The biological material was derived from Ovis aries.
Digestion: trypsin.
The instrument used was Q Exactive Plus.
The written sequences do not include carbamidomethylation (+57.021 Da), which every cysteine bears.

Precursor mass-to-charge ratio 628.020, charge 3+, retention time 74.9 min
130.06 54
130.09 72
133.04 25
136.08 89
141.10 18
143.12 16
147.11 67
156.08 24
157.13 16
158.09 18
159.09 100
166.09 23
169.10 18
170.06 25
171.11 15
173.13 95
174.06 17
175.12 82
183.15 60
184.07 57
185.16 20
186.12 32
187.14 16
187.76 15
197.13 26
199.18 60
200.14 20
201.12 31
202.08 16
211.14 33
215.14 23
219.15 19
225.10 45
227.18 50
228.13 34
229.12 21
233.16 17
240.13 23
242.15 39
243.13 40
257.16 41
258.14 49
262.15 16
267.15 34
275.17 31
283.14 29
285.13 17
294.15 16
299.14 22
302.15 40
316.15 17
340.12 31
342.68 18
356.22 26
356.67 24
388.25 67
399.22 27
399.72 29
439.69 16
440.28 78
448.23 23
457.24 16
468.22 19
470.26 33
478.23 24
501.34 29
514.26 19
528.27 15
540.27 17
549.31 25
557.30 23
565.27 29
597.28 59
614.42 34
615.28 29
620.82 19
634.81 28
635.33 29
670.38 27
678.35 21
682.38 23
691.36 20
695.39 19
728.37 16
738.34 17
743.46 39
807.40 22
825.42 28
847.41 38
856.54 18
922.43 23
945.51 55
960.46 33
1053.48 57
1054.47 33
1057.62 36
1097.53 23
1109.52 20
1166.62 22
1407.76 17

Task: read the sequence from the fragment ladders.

The precursor's neutral mass is 1881.038 Da, given m/z 628.020 and charge 3+.

y ions, from the C-terminus, starting at water plus a proton (19.018):
y1 147.11: +128.09 = K
y2 275.17: +128.06 = Q
y3 388.25: +113.08 = L/I
y4 501.34: +113.09 = L/I
y5 614.42: +113.08 = L/I
y6 743.46: +129.04 = E
y7 856.54: +113.08 = L/I
y9 1057.62: +201.08 = a gap (could be N + S, in either order)
Subtract the last y ion from the whole peptide (MH+): 824.43 = a gap of unknown composition

The b series goes from the N-terminus, and its starting value is a proton (1.007):
b2 225.10: +224.09 = a gap (could be H + S, in either order)
b3 340.12: +115.02 = D
b4 468.22: +128.10 = K
b5 615.28: +147.06 = F
b7 825.42: +210.14 = a gap (could be L/I + P, in either order)

The steps fix [gap 224.09]DKF[gap 210.14][gap 201.08]LELLLQK, where a mass stands for residues that they leave open. Mass does not tell L from I, so L stands for either.

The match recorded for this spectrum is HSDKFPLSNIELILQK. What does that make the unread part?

224.09 Da is HS, whose residues add up to 224.091.
210.14 Da is PL, whose residues add up to 210.137.
201.08 Da is SN, whose residues add up to 201.075.
Whole peptide: calculated 1881.036 Da, measured 1881.038.

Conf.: confident
Identified fragments: 130.09: y(1)-NH3+, 147.11: y(1)+, 225.10: b(2)+, 257.16: y(2)-H2O+, 258.14: y(2)-NH3+, 275.17: y(2)+, 299.14: b(5)-H2O++, 340.12: b(3)+, 356.22: internal IEL, 356.67: b(6)++, 388.25: y(3)+, 468.22: b(4)+, 470.26: internal NIEL, 478.23: internal SDKF, 501.34: y(4)+, 597.28: b(5)-H2O+, 614.42: y(5)+, 615.28: b(5)+, 634.81: b(11)++, 691.36: b(12)++, 743.46: y(6)+, 807.40: b(7)-H2O+, 825.42: b(7)+, 856.54: y(7)+, 1057.62: y(9)+